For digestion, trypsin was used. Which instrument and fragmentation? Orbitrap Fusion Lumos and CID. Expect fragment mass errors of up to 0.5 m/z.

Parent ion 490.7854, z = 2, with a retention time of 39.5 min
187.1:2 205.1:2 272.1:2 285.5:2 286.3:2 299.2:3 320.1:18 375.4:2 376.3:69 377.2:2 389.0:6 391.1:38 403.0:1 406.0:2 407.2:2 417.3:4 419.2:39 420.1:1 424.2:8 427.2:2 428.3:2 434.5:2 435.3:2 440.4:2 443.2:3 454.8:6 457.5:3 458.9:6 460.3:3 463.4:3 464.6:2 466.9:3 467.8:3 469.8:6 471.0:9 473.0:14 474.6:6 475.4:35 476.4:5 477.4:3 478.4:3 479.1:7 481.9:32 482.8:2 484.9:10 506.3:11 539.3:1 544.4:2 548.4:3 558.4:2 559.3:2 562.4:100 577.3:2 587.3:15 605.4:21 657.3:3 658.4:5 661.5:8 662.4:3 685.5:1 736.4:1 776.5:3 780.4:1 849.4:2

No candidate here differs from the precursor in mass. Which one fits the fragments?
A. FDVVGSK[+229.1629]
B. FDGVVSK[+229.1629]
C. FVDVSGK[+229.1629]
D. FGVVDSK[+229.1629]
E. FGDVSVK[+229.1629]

It is E, FGDVSVK[+229.1629].

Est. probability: 0.99
Peaks accounted for: 205.1 is b2 | 320.1 is b3 | 376.3 is y1 | 377.2 is y1 isotope | 417.3 is y6++ | 419.2 is b4 | 420.1 is b4 isotope | 475.4 is y2 | 476.4 is y2 isotope | 481.9 is precursor-H2O++ | 506.3 is b5 | 562.4 is y3 | 577.3 is a6 | 587.3 is b6-H2O | 605.4 is b6 | 661.5 is y4 | 662.4 is y4 isotope | 776.5 is y5